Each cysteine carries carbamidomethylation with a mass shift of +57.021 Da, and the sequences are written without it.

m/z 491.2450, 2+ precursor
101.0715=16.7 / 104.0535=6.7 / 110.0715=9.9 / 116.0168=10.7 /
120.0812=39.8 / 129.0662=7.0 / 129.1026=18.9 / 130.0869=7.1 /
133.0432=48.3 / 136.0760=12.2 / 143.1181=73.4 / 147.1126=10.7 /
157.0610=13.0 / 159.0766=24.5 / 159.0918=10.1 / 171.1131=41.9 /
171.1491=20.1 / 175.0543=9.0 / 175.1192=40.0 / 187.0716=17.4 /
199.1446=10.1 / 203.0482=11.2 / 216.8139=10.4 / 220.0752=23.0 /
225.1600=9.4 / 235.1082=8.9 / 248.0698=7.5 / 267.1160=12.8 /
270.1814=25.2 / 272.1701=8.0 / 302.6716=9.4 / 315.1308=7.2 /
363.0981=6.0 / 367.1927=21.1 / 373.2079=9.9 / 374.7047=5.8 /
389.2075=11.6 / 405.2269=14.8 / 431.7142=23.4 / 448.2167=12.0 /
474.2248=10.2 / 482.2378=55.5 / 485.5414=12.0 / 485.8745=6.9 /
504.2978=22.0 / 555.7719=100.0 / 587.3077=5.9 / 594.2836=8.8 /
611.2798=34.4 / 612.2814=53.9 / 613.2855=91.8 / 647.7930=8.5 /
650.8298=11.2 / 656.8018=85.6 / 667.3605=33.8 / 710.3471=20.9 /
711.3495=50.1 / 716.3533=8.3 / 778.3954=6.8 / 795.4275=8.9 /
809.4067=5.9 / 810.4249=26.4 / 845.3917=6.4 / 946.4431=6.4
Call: DAQYVMVR
ID confidence: firm
Also possible: n/a
Modifications: none; Chemical formula: C42H68N12O13S; Calculated monoisotopic mass: 980.4750 Da; Precursor error: +0.5 ppm; Share of listed intensity explained: 19%; Bonds covered: 5 of 7; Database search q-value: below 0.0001; Neutral mass: 980.475 Da
Annotation:
175.1192 → y1
405.2269 → y3
504.2978 → y4
667.3605 → y5
187.0716 → b2
315.1308 → b3
778.3954 → y6-NH3
159.0766 → a2
482.2378 → precursor-H2O++
101.0715 → immonium Q
104.0535 → immonium M
136.0760 → immonium Y

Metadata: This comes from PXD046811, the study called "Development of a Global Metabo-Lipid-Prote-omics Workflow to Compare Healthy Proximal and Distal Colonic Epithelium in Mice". The sample was prepared from Mus musculus. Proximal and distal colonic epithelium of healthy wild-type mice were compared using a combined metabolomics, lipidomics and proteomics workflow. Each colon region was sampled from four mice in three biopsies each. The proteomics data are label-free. Peptides were produced with trypsin as the protease. Spectra from Q Exactive HF-X, fragmentation method HCD.